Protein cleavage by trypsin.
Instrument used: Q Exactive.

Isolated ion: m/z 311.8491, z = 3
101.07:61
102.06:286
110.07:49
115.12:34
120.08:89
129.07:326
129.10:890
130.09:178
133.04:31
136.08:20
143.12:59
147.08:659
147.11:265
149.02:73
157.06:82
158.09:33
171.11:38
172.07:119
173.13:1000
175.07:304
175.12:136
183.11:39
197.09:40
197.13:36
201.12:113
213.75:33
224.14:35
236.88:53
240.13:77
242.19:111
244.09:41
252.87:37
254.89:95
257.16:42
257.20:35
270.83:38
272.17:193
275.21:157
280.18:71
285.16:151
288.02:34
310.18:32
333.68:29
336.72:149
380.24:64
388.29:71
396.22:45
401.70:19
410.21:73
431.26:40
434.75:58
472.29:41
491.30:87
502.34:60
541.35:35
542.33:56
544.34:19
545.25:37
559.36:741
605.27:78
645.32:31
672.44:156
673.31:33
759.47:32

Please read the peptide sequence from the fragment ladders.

The neutral mass calculated from the precursor m/z 311.8491 and charge 3+ is 932.525 Da.

y ions in order from the C-terminus, measured from water plus a proton (19.018):
y1 147.11: +128.09 = K
y2 275.21: +128.10 = K
y3 388.29: +113.08 = L/I
y4 502.34: +114.05 = N
y5 559.36: +57.02 = G
y6 672.44: +113.08 = L/I
y7 759.47: +87.03 = S
Remainder from the last y ion to MH+: 174.06 = maybe S + S

That gives <gap 174.06>SLGNLKK; these steps do not settle the rest. Each L may be isoleucine.

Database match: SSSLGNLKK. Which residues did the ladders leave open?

174.06: SS, 174.064 by calculation
The peptide's calculated mass is 932.529 Da.

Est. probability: 99%
Ions assigned: 129.10: y1-H2O | 130.09: y1-NH3 | 147.08: a2 | 147.11: y1 | 157.06: b2-H2O | 175.07: b2 | 244.09: b3-H2O | 257.20: y2-H2O | 275.21: y2 | 280.18: y5 2+ | 285.16: internal-LGN | 336.72: y6 2+ | 380.24: y7 2+ | 388.29: y3 | 502.34: y4 | 542.33: y5-NH3 | 559.36: y5 | 672.44: y6 | 759.47: y7